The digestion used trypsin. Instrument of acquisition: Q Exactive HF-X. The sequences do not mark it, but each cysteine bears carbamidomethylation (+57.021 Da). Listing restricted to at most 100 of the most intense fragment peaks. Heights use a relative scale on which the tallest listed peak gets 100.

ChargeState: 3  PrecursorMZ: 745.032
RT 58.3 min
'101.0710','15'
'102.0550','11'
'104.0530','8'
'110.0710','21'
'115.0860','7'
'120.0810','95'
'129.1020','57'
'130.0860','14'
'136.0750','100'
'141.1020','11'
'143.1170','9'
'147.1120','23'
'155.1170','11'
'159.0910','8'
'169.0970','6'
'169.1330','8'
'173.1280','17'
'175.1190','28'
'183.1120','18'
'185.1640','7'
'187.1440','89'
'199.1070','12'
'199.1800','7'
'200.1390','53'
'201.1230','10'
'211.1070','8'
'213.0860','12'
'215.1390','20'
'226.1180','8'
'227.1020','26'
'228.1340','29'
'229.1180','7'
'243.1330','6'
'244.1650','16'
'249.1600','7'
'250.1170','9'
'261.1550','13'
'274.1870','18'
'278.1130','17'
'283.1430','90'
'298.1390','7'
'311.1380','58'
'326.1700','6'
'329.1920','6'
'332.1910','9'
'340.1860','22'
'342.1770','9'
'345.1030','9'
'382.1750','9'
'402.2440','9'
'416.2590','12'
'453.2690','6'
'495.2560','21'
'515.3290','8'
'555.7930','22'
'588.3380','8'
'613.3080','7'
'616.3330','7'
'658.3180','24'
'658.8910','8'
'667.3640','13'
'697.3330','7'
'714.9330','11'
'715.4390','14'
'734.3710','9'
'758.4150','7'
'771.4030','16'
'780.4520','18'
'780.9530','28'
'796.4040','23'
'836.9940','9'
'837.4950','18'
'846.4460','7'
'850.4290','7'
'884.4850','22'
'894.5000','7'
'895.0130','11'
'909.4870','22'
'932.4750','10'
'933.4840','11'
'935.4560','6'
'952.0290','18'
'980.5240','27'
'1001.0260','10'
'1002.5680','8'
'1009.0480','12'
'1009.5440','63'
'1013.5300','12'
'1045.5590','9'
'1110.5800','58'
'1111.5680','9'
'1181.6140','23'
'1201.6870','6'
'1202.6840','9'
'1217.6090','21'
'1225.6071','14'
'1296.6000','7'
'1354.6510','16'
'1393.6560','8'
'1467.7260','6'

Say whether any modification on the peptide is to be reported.
Nope.

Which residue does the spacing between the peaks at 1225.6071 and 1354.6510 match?
The spacing of 129.0439 matches glutamate (E), whose residue mass is 129.0426.

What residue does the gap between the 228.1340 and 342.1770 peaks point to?
Delta = 114.0430; match: asparagine (N) (residue mass 114.0429).

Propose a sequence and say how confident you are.
NLNYNFLENMALENHGLAR
Probability correct: 0.99

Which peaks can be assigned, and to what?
[(102.0550, "immonium E"), (104.0530, "immonium M"), (110.0710, "immonium H"), (120.0810, "immonium F"), (136.0750, "immonium Y"), (175.1190, "y1"), (200.1390, "a2"), (211.1070, "b2-NH3"), (228.1340, "b2"), (342.1770, "b3"), (416.2590, "y4"), (613.3080, "y11++"), (667.3640, "y6"), (734.3710, "y13++"), (796.4040, "y7"), (909.4870, "y8"), (980.5240, "y9"), (1111.5680, "y10"), (1225.6071, "y11"), (1354.6510, "y12"), (1467.7260, "y13")]